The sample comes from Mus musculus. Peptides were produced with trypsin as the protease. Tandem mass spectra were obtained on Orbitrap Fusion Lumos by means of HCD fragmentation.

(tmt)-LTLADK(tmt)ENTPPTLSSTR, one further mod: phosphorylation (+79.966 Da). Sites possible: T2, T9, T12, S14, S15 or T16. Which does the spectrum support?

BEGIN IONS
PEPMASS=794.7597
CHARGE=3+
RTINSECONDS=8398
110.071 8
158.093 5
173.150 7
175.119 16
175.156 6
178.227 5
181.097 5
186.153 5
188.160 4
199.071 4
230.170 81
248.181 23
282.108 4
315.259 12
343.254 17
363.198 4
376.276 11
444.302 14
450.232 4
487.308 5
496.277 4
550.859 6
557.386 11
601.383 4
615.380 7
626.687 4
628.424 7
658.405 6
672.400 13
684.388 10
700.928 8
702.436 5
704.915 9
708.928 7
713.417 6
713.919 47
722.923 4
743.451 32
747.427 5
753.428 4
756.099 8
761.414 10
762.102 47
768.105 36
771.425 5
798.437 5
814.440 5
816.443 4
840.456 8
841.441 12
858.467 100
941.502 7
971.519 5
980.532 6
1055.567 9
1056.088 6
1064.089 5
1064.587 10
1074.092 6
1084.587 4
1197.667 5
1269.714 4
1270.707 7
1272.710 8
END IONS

Site assignment: T9 ((tmt)-LTLADK(tmt)ENT(ph)PPTLSSTR). It is T9, and not T12, that fits y7 at 761.414 and y8 at 858.467. Checked against y4 at 450.232, y7 at 761.414 and y8 at 858.467: T9 fits, no fit for S14. With the modification on T9 there is a fit to y4 at 450.232, y7 at 761.414 and y8 at 858.467; with it on S15 there is not.

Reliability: 99%
Interpreted peaks: 175.119 = y1; 363.198 = y3; 450.232 = y4; 761.414 = y7; 858.467 = y8; 343.254 = b1; 444.302 = b2; 557.386 = b3; 628.424 = b4; 743.451 = b5; 550.859 = b6²⁺; 615.380 = b7²⁺; 672.400 = b8²⁺; 158.093 = y1-NH3; 840.456 = y8-H2O; 841.441 = y8-NH3; 941.502 = y9-H3PO4; 771.425 = y12-H3PO4²⁺; 971.519 = y16-H3PO4²⁺; 713.919 = b9-H3PO4²⁺; 315.259 = a1; 762.102 = precursor-H3PO4³⁺; 487.308 = internal K(tmt)E; 496.277 = internal PPTLS; 230.170 = intact tag